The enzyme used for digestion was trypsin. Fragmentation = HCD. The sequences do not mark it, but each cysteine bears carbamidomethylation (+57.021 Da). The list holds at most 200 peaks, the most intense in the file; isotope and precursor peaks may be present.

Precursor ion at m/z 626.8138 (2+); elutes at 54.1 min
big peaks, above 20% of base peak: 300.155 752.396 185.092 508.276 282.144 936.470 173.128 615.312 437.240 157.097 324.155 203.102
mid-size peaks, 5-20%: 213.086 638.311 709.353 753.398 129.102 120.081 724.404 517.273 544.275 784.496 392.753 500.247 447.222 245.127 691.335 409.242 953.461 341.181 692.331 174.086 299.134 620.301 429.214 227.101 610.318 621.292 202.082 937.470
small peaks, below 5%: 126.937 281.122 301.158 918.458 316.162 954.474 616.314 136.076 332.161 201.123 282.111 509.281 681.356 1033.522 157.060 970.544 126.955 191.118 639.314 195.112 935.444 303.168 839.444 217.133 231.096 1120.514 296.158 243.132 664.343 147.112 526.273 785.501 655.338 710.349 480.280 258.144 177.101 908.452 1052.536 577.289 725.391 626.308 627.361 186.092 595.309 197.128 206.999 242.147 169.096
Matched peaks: [(120.08, "Imm-F"), (169.10, "AP internal"), (174.09, "a(2)"), (185.09, "y(2)-H2O"), (195.11, "PP internal"), (202.08, "b(2)"), (203.10, "y(2)"), (217.13, "PF-CO internal"), (227.10, "PE internal"), (243.13, "EI internal"), (245.13, "PF internal"), (281.12, "b(3)-H2O"), (282.11, "b(3)-NH3"), (282.14, "y(3)-H2O"), (299.13, "b(3)"), (300.16, "y(3)"), (301.16, "y(3) 13C"), (316.16, "APF internal"), (324.16, "PPE internal"), (332.16, "FPS internal"), (429.21, "y(4)-H2O"), (437.24, "PPEI internal"), (447.22, "y(4)"), (508.28, "PPEIA internal"), (509.28, "PPEIA internal 13C"), (544.28, "y(5)"), (610.32, "a(6)"), (615.31, "y(6)"), (616.31, "y(6) 13C"), (620.30, "b(6)-H2O"), (621.29, "b(6)-NH3"), (638.31, "b(6)"), (639.31, "b(6) 13C"), (681.36, "a(7)"), (691.34, "b(7)-H2O"), (709.35, "b(7)"), (953.46, "b(9)")]
Plausible peptides:
* NSPPEIAPFPSP (0.99)
PTMs: none
Chemical formula: C58H85N13O18
Calculated mass: 1251.6136 Da
Bonds covered: 7 of 11
Neutral mass: 1251.613 Da
Stretches of unproven order: N1-S2, P4-I6, S11-P12